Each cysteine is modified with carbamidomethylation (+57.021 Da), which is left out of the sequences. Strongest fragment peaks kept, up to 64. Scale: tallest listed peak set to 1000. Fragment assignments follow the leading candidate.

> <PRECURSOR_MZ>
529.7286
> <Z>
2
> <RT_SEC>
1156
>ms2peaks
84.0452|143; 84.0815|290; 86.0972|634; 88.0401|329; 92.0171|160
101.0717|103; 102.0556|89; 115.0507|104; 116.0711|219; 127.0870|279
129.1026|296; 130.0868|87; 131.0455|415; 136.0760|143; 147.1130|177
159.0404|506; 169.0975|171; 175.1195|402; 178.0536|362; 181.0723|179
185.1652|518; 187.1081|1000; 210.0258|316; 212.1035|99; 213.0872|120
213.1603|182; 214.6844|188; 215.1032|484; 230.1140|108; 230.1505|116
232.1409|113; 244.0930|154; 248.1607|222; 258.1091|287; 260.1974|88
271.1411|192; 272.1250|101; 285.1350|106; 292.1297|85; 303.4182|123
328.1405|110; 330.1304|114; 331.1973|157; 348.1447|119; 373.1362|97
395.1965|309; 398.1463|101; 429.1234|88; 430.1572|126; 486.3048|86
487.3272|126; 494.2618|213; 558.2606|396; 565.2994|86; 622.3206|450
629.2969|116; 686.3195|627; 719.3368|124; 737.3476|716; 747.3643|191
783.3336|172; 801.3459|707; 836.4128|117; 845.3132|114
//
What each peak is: imm(K-NH3) 84.0815; imm(D) 88.0401; y1-H2O 129.1026; y1-NH3 130.0868; a1 131.0455; imm(Y) 136.0760; y1 147.1130; b1 159.0404; a2 230.1140; y2-H2O 230.1505; internal-DGA 244.0930; y2 248.1607; b2 258.1091; internal-VDG 272.1250; internal-GAY 292.1297; y3-CH4SO 331.1973; b3 373.1362; y3 395.1965; b4 430.1572; y4-CH4SO 494.2618; y4 558.2606; y5-CH4SO 565.2994; y6-CH4SO 622.3206; y5 629.2969; y6 686.3195; y7-CH4SO 737.3476; y7-H2O 783.3336; y7 801.3459; y8-CH4SO 836.4128
Sequence: [+43.0058]-DVDGAYM[+15.9949]TK, probability 0.90
Modifications: carbamylation on the N-terminus and oxidation on M7
Chemical formula: C43H67N11O18S
Theoretical neutral mass: 1057.4386 Da
Matched intensity: 50%
Backbone bonds with an ion: 8 of 8
Protein match: Keratin, type II cytoskeletal 1 (KRT1, P04264)
Residues: 290-298

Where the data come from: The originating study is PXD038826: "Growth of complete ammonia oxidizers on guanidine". Sample source (organism): Candidatus Nitrospira inopinata. Cells lysed in urea/thiourea, reduced with DTT, alkylated with iodoacetamide, trypsin digested, desalted on C18 ZipTips; nanoLC-MS on Q Exactive HF, Orbitrap MS 350-1550 m/z at 120,000 resolution. Protein cleavage by trypsin. Acquisition: HCD on Q Exactive HF.